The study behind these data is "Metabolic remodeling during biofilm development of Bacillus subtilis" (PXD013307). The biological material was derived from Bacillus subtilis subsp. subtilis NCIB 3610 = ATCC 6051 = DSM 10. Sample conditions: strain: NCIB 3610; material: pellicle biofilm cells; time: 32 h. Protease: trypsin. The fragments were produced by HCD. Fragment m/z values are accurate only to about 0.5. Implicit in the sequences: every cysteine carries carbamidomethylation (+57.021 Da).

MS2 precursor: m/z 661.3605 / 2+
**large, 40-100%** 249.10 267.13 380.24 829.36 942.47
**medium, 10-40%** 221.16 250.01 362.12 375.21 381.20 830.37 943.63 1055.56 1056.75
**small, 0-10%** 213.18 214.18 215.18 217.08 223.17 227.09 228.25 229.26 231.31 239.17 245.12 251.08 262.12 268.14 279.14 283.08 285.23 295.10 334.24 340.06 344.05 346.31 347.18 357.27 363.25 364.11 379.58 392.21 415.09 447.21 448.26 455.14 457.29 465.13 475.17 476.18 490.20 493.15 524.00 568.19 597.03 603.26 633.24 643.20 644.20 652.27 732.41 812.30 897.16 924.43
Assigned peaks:
  245.12 y(2)-NH3
  249.10 b(2)-H2O
  262.12 y(2)
  267.13 b(2)
  357.27 y(3)-H2O
  362.12 b(3)-H2O
  363.25 b(3)-H2O isotope
  375.21 y(3)
  380.24 b(3)
  381.20 b(3) isotope
  475.17 b(4)-H2O
  476.18 b(4)-H2O isotope
  490.20 y(4)
  493.15 b(4)
  603.26 y(5)
  732.41 y(6)
  829.36 y(7)
  830.37 y(7) isotope
  924.43 y(8)-H2O
  942.47 y(8)
  943.63 y(8) isotope
  1055.56 y(9)
  1056.75 y(9) isotope
Match: EHILPELDISR
Match confidence: 99%
Modified residues: none | Precursor error: +2.0 ppm | Cleavages seen: 8 of 10 | Protein match: Plipastatin synthase subunit C (ppsC, P39847) | Organism: Bacillus subtilis | Neutral mass: 1320.706 Da